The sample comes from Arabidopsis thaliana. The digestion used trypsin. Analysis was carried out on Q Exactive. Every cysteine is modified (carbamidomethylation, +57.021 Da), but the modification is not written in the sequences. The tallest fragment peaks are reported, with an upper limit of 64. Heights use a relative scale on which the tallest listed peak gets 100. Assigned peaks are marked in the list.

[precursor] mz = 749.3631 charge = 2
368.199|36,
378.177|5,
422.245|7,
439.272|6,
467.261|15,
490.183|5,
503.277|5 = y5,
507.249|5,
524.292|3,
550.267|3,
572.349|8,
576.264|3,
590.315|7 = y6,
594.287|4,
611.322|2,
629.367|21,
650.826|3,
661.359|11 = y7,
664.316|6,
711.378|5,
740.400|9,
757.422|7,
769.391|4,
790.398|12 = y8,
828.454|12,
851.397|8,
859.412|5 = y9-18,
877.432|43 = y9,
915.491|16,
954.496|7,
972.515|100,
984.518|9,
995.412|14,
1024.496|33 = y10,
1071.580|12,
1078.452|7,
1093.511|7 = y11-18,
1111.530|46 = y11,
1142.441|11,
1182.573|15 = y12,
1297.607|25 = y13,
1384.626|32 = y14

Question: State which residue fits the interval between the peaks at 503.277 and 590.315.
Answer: The distance between the peaks is 87.038, which fits the residue mass of serine (S), 87.032.

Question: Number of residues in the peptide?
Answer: Length: 15 residues.

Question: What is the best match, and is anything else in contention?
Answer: ISDASFSEASSATPK [99%]

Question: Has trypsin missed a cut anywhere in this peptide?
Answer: No missed sites.

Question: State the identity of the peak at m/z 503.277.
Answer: Peak at m/z 503.277, assigned y5: the last 5 residues (SATPK), charge 1+.

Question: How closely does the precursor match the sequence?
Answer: Using the theoretical m/z of 749.3570, one obtains an error of +8.1 ppm.

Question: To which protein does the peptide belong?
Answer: Acetolactate synthase small subunit 1, chloroplastic (AHASS1, Q93YZ7), residues 67 to 81 (not unique: other genes encoding it, 1).